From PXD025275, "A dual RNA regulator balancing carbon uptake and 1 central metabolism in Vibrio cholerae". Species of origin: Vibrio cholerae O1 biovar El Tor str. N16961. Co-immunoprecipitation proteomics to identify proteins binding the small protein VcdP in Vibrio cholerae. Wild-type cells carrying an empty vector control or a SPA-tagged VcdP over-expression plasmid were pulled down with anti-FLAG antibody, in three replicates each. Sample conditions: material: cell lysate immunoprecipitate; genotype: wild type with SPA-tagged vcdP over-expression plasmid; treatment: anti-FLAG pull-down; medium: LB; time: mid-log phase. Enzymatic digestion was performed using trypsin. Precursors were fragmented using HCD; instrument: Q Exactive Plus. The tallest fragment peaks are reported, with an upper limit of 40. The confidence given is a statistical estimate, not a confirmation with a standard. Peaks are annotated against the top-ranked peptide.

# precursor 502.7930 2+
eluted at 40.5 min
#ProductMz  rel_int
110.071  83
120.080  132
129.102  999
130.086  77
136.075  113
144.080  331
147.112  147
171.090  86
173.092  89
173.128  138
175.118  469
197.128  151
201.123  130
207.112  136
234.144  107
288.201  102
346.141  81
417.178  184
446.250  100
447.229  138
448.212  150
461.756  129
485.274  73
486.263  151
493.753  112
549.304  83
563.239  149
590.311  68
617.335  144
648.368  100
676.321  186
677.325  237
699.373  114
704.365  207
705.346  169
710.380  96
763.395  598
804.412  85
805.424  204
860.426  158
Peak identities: 147.112 y1; 234.144 y2; 549.304 y5; 648.368 y6; 763.395 y7; 446.250 y8^2; 129.102 y1-18; 130.086 y1-17; 201.123 y4-17^2
Possible identities:
1. LKDVMAISK [almost certain, 99%]
PTMs: none
Molecular formula: C44H81N11O13S
Theoretical neutral mass: 1003.5736 Da
Bonds covered: 6 of 8
Observed mass: 1003.571 Da